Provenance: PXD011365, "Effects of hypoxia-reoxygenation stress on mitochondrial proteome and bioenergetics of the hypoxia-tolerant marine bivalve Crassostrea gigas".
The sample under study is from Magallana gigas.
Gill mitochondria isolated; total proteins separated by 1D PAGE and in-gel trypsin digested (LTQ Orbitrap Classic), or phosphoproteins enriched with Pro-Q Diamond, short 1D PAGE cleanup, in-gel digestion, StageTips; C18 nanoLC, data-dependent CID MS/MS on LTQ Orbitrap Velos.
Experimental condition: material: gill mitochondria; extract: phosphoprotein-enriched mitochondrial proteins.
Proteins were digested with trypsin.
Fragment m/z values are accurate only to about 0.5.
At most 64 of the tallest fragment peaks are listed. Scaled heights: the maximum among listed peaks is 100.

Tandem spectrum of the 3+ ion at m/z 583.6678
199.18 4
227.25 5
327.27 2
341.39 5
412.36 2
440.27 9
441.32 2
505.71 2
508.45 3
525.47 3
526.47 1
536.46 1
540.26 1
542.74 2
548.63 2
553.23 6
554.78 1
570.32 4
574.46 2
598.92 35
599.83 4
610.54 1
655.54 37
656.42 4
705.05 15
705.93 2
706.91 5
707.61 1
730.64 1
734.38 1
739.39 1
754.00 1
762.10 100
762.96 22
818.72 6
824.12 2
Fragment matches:
199.18	a2
227.25	b2
341.39	b3
412.36	a4
440.27	b4
441.32	b4 isotope
505.71	y9 2+
508.45	y14 3+
525.47	a5
553.23	b5
570.32	y10 2+
598.92	y11 2+
655.54	y12 2+
705.05	y13 2+
762.10	y14 2+
818.72	y15 2+
Shortlist:
#1 IINVIGEPIDERGPVK (confidence 90%)
Calculated monoisotopic mass: 1747.9832 Da; Share of listed intensity explained: 80%; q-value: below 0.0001; Stretches of unproven order: P8-K16